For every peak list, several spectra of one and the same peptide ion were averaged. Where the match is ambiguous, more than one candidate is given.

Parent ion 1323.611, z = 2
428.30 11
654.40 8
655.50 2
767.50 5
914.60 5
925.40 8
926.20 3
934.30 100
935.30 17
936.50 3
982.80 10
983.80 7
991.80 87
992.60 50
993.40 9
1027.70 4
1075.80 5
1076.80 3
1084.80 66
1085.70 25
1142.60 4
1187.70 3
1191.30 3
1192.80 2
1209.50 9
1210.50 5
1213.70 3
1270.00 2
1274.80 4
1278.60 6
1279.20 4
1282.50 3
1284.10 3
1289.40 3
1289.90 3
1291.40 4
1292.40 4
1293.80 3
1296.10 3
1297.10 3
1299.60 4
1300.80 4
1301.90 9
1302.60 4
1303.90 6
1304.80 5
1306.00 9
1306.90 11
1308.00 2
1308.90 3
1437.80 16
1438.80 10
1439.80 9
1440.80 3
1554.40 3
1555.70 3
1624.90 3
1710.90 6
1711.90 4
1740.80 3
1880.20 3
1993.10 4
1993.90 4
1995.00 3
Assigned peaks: 428.30 -> y4 | 654.40 -> y6 +PE | 767.50 -> y7 +L | 914.60 -> y8 +F | 1027.70 -> y9 +I | 1187.70 -> y10 +C(cam) | 1274.80 -> y11 +S | 1437.80 -> y12 +Y | 1710.90 -> y15 +SGE | 934.30 -> y16 2+ +R | 991.80 -> y17 2+ +D | 1084.80 -> y19 2+ +AD | 936.50 -> b8 | 1209.50 -> b11 +SGE | 982.80 -> y17-H2O 2+ | 655.50 -> y6 iso1 | 1210.50 -> b11 iso1 | 1438.80 -> y12 iso1 | 1711.90 -> y15 iso1
Shortlist:
* YTVDADDRSGEYSC(cam)IFLPEPVGR	0.99
Modified residues: carbamidomethylation on C14; Chemical formula: C115H172N30O40S; Calculated monoisotopic mass: 2645.2068 Da; Bond coverage: 12 of 22; Protein: Basigin (Bsg, P26453); Protein positions: 190-212

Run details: organism=Rattus norvegicus. How were the ions fragmented? By CID. Fragments were measured at unit resolution, so match them within 0.5 m/z.